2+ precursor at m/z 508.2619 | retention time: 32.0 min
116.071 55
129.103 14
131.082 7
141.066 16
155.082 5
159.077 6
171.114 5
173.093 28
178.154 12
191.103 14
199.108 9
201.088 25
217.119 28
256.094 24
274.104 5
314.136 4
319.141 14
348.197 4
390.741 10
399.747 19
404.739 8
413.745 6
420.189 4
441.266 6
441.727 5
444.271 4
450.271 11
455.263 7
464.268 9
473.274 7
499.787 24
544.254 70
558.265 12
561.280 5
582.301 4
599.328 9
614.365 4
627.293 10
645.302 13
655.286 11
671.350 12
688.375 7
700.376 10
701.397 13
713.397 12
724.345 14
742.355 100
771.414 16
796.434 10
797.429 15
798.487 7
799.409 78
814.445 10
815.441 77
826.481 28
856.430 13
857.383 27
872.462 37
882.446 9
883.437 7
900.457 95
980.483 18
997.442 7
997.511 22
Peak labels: [(116.071, "y1"), (173.093, "a2"), (199.108, "y2-H2O"), (201.088, "b2"), (217.119, "y2"), (441.727, "b8-H2O++"), (558.265, "b5"), (614.365, "y5"), (671.350, "b6"), (701.397, "y6"), (771.414, "a7"), (797.429, "y7-H2O"), (799.409, "b7"), (815.441, "y7"), (872.462, "a8"), (882.446, "b8-H2O"), (883.437, "b8-NH3"), (900.457, "b8")]
Likeliest peptide: AENSRLQTP [very high, 99%]
Mods: none | Elemental formula: C41H70N14O16 | Precursor mass error: -0.2 ppm | Cleavages seen: 7 of 8 | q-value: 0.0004 | Protein match: Nestin (NES, P48681) | Species: Homo sapiens | Measured neutral mass: 1014.509 Da
Apparently also in the isolation window: GTDPTPQHY (2+, m/z 508.23): b2 159.077, b3 274.104, y2 319.141, y4 544.254, y5 645.302, y6 742.355, y7 857.383

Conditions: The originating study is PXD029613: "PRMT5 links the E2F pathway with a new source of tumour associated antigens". The sample was prepared from Homo sapiens. Immunopeptidomics of HLA class I peptides from HCT116 colon cancer cells treated with the PRMT5 inhibitor T1-44 or DMSO vehicle. The aim is to find retained-intron-derived peptides presented on MHC class I after PRMT5 inhibition. Conditions of this sample: strain: HCT116; material: colon cancer cells. Keep in mind that nobody digested this sample with a protease before measuring it. The spectra were recorded on Orbitrap Fusion Lumos.